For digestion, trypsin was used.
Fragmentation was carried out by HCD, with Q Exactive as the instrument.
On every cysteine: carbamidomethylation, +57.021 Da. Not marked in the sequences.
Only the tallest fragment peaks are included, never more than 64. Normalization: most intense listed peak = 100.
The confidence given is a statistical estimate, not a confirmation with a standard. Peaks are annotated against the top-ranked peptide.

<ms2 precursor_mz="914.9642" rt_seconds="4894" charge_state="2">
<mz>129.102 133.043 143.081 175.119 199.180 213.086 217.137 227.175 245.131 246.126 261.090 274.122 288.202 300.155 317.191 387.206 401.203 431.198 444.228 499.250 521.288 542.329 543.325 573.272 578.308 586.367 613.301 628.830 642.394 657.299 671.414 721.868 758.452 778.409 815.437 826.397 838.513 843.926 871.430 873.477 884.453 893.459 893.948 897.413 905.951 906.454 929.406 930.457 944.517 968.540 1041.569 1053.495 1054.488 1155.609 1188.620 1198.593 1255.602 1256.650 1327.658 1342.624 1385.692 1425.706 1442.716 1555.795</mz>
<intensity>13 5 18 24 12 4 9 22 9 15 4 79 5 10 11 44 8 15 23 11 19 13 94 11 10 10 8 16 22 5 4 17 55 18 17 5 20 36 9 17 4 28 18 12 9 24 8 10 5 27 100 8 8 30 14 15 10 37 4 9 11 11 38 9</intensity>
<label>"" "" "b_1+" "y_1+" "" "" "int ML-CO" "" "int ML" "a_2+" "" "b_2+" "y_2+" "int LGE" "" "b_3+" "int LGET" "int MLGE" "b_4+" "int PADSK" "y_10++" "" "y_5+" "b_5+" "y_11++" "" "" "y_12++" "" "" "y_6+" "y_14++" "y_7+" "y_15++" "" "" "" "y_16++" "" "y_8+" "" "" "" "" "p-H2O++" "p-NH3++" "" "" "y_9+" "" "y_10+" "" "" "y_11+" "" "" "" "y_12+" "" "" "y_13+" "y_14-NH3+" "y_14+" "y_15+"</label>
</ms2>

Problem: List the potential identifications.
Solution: (carb)-VMLGETNPADSKPGTIR - 0.90

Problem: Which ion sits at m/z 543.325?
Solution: The ion at m/z 543.325 is y_5+, corresponding to the last 5 residues (PGTIR), charge 1+.

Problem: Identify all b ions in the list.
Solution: b1, b2, b3, b4 and b5.